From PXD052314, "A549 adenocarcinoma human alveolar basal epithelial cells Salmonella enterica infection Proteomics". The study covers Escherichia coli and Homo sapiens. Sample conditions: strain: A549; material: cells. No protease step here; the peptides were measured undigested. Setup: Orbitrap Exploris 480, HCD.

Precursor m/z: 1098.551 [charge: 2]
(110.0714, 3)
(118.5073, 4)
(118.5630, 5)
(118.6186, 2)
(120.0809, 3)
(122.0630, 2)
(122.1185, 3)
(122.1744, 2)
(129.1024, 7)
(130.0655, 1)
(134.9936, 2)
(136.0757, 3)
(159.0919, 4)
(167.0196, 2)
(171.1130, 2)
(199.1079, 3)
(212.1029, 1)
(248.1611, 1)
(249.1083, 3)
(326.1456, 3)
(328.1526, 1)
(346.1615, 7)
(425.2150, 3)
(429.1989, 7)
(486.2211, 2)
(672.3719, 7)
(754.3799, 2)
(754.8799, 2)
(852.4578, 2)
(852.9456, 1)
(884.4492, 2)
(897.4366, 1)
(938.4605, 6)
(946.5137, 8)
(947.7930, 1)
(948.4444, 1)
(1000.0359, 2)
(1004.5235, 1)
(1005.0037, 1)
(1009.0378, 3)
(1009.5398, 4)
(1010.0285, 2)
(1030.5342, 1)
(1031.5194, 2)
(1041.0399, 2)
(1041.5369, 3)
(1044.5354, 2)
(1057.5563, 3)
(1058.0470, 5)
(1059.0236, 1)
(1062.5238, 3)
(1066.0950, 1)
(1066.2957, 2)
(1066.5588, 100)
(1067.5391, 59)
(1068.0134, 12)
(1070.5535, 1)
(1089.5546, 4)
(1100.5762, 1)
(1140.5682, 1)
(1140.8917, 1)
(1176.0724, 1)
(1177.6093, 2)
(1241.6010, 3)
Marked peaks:
mz,ion
429.1989,y4+
486.2211,y5+
884.4492,b17++
938.4605,y10+
946.5137,y19++
1066.5588,parent-CH4SO++
1089.5546,parent-H2O++
First choice: [Acetyl]-M[Oxidation]DRLLRLGGGMPGLGQGPPTD
Confidence: 55%
Other possibilities: n/a
Precursor neutral mass: 2195.087 Da